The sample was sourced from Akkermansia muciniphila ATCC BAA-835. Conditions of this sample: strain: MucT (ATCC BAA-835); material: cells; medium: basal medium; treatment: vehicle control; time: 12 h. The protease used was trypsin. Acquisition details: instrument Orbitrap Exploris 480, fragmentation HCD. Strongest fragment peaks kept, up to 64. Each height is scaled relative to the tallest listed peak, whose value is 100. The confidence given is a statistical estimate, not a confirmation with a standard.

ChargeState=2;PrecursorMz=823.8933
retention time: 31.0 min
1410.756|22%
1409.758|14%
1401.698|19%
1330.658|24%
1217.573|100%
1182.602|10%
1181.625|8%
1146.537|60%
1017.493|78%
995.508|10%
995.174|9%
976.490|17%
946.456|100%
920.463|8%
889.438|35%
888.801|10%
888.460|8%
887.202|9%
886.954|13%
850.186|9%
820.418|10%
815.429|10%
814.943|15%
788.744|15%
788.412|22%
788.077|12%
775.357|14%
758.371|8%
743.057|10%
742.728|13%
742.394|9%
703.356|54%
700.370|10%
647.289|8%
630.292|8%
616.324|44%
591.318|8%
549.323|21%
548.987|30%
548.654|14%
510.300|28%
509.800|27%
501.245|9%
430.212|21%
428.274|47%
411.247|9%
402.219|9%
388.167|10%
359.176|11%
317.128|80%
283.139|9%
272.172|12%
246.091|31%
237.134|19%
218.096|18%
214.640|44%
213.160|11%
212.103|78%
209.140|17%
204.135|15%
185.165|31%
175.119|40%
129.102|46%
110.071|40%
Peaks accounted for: 175.119 [y1 +R] | 616.324 [y5] | 703.356 [y6 +S] | 889.438 [y7 +W] | 946.456 [y8 +G] | 1017.493 [y9 +A] | 1146.537 [y10 +E] | 1217.573 [y11 +A] | 1330.658 [y12 +I] | 1401.698 [y13 +A] | 246.091 [b2 +AC[Propionamide]] | 317.128 [b3 +A] | 430.212 [b4 +I] | 501.245 [b5 +A] | 630.292 [b6 +E] | 218.096 [a2] | 402.219 [a4] | 359.176 [internal C[Propionamide]AI]
Assignment: AC[Propionamide]AIAEAGWSPMNVR, fair
Observed mass: 1645.772 Da